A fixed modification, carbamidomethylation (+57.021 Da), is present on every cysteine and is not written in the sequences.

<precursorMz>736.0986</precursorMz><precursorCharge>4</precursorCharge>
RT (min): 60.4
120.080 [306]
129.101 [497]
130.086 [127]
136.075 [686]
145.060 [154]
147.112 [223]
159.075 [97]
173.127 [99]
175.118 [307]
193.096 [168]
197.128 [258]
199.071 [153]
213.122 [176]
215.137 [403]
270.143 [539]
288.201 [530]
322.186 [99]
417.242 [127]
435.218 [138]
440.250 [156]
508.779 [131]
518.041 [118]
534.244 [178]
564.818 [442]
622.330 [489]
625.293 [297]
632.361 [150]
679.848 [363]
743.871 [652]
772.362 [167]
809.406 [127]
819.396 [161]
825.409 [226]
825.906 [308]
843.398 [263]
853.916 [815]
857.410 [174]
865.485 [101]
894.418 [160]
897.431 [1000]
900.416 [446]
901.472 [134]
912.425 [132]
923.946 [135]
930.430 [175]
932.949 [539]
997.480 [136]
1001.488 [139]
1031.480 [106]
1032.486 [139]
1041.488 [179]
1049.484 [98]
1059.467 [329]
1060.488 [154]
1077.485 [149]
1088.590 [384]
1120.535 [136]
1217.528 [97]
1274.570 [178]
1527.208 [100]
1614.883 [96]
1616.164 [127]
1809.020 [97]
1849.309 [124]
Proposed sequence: ELEDRFASEASGYQDN[Deamidated]IARLEEEIR (99%)
PTMs: deamidation on N16 | Formula: C124H193N35O48 | Precursor error: -2.9 ppm | Backbone bonds with an ion: 14 of 24 | Protein's organism: Homo sapiens | Observed mass: 2940.365 Da | Residues the ladder does not order: E1-L2, D4-S8, I17-E22
Assigned peaks:
120.080: F immonium
136.075: Y immonium
145.060: SG internal
159.075: AS internal
175.118: y1
215.137: a2
288.201: y2
417.242: y3
564.818: y9^2
622.330: y10^2
625.293: b5-H2O
679.848: y11^2
743.871: y12^2
772.362: b6-H2O
825.409: y13^2
825.906: y13^2 isotope
843.398: b7-H2O
853.916: y14^2
857.410: y22^3
897.431: y15^2
900.416: y23^3
923.946: y16-H2O^2
930.430: b8-H2O
932.949: y16^2
997.480: y17^2
1032.486: y18-NH3^2
1049.484: a9
1059.467: b9-H2O
1077.485: b9
1217.528: b11-H2O
1274.570: b12-H2O

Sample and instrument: The sample material stems from Homo sapiens. Conditions of this sample: clinical group: histologically normal; time: fetal; material: heart; extract: basic reversed-phase peptide fractionation; method: basic reversed-phase fractionation, LTQ Orbitrap Elite; fraction: 12. enzyme=trypsin. Dissociation method: HCD.